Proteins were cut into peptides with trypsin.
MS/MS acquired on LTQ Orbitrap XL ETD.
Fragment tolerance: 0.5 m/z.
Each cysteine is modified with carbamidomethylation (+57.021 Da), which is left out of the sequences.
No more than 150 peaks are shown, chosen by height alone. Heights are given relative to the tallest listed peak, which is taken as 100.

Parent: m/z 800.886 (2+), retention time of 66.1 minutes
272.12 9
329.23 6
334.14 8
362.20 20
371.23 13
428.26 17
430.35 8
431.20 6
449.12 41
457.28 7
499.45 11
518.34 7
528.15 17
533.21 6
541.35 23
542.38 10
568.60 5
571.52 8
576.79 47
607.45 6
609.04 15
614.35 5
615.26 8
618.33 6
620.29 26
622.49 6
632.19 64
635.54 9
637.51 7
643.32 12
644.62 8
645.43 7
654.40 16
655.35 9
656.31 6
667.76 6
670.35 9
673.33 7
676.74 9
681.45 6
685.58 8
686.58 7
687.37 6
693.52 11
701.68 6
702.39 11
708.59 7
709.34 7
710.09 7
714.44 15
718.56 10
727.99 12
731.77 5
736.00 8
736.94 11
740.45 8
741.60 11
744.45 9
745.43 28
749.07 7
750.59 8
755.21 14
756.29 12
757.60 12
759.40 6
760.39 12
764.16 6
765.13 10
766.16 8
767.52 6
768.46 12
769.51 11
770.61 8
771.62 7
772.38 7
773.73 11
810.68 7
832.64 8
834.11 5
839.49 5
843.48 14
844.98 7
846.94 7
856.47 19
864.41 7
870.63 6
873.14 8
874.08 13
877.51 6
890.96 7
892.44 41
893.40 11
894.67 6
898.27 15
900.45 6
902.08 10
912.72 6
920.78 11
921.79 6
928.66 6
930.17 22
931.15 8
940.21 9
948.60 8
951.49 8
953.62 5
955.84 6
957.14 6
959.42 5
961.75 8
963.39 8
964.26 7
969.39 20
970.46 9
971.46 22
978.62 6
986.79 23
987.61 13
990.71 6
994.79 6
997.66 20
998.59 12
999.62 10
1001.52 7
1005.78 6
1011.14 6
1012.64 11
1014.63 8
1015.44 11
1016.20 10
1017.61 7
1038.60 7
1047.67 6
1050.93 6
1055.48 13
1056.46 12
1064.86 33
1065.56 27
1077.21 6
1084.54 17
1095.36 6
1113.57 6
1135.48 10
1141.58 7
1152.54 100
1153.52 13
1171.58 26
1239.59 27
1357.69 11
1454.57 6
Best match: (fo)-GYLSPYFINNQEK
Probability correct: 90%
Modified residues: formylation on the N-terminus | Explained intensity: 33% | Backbone bonds with an ion: 7 of 12 | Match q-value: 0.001
Labelled peaks: y9 = 1152.54, y5 = 632.19, y9^2 = 576.79, y7 = 892.44, b4 = 449.12, y6 = 745.43, b9-H2O = 1065.56, y10 = 1239.59, y10^2 = 620.29, b3 = 362.20, b8 = 969.39, b7 = 856.47, b5-H2O or y8^2 = 528.15, y8 = 1055.48, y9 M+1 = 1153.52, y7 M+1 = 893.40, y9-NH3 = 1135.48, b8 M+1 = 970.46, a3 = 334.14, y5-NH3 = 615.26, b8-H2O = 951.49, b6 = 709.34, b12 = 1454.57, y5-H2O = 614.35